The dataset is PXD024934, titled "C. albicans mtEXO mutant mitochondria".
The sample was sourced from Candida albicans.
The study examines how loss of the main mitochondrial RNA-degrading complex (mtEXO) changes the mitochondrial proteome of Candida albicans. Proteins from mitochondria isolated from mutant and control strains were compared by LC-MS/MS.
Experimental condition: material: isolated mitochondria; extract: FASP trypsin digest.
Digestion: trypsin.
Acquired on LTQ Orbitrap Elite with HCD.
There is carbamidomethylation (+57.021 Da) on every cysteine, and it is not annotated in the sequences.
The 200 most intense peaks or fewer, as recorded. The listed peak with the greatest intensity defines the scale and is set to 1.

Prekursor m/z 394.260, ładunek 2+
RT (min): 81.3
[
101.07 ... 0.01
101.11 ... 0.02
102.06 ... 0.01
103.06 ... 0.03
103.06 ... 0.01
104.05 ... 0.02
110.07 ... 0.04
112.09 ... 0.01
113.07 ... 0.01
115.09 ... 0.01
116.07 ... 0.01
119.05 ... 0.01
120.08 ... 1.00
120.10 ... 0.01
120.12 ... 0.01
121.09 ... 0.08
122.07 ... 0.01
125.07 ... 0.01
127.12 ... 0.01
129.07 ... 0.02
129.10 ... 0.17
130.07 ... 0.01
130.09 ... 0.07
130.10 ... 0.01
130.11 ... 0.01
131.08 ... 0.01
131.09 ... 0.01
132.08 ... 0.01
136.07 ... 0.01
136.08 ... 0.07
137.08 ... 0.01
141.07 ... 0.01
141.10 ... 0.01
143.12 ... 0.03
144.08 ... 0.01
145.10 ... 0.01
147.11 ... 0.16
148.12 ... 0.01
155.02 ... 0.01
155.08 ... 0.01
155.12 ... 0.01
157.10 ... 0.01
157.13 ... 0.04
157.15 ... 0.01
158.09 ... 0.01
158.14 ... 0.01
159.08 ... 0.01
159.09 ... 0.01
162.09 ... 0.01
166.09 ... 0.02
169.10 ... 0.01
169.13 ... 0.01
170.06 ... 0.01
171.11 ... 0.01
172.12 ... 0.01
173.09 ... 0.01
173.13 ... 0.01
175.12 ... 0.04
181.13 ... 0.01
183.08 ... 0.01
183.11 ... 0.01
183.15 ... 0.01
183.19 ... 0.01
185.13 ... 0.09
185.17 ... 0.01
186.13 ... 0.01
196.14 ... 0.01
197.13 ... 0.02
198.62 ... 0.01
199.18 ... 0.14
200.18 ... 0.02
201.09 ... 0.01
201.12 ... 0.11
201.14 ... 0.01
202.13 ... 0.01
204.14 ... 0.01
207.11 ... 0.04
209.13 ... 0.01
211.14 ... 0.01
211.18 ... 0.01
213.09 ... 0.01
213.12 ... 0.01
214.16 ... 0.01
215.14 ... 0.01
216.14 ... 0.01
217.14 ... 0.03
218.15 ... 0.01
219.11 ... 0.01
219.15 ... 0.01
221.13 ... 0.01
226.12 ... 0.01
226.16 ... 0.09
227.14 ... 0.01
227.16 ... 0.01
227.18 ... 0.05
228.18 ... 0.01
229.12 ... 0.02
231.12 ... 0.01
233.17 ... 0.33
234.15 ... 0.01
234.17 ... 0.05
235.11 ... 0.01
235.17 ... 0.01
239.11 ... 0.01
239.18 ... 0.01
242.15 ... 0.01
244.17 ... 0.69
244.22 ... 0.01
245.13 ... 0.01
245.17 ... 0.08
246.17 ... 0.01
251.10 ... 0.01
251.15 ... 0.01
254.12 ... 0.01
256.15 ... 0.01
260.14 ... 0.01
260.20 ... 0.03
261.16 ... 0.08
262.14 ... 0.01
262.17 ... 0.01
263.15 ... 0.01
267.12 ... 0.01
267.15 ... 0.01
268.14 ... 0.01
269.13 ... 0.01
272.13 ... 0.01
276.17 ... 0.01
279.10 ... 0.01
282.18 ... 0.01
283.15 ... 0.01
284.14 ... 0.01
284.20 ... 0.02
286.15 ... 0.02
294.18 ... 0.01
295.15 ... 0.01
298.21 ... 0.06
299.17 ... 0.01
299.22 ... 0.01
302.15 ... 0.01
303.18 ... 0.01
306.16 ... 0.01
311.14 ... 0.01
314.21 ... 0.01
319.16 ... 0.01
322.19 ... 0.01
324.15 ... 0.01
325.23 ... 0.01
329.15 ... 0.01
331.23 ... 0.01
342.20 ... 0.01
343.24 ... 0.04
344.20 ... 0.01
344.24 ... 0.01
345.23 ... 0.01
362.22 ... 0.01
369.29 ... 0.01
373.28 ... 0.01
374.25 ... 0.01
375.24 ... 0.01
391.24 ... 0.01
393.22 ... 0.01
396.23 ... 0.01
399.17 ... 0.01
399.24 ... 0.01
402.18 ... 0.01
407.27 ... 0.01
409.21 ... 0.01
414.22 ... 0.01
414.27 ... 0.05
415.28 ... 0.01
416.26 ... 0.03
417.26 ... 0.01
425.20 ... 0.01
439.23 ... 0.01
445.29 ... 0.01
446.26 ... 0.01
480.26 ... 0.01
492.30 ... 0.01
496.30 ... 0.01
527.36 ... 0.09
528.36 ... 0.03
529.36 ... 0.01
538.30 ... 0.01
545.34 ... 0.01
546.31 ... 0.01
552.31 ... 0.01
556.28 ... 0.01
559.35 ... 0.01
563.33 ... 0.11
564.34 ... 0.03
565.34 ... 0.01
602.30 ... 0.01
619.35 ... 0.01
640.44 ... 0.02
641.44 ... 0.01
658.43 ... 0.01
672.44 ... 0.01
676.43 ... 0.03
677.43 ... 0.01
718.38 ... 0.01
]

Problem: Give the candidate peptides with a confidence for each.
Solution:
1) FLIAVPK	0.99

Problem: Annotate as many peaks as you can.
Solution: 101.11 is imm(K), 120.08 is imm(F), 121.09 is imm(F) iso1, 129.10 is y1-H2O, 130.09 is y1-NH3, 143.12 is int. AV-CO, 147.11 is y1, 148.12 is y1 iso1, 157.13 is int. IA-CO, 158.14 is int. IA-CO iso1, 169.13 is int. VP-CO, 171.11 is int. AV, 185.13 is int. IA, 186.13 is int. IA iso1, 197.13 is int. VP, 199.18 is int. LI-CO, 200.18 is int. LI-CO iso1, 226.16 is y2-H2O, 227.14 is y2-NH3, 227.16 is y2-H2O iso1, 227.18 is int. LI, 228.18 is int. LI iso1, 233.17 is a2, 234.17 is a2 iso1, 235.17 is a2 iso2, 244.17 is y2, 245.17 is y2 iso1, 246.17 is y2 iso2, 261.16 is b2, 262.17 is b2 iso1, 284.20 is int. IAV, 298.21 is int. LIA, 299.22 is int. LIA iso1, 325.23 is y3-H2O, 343.24 is y3, 344.24 is y3 iso1, 374.25 is b3, 414.27 is y4, 415.28 is y4 iso1, 445.29 is b4, 527.36 is y5, 528.36 is y5 iso1, 529.36 is y5 iso2, 640.44 is y6, 641.44 is y6 iso1

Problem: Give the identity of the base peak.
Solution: The ion at m/z 120.08 is imm(F), corresponding to the immonium ion of phenylalanine.

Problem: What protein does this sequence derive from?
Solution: Phosphatidylinositol 4-phosphate-binding protein (GGA2, A0A1D8PCX6), residues 518 to 524.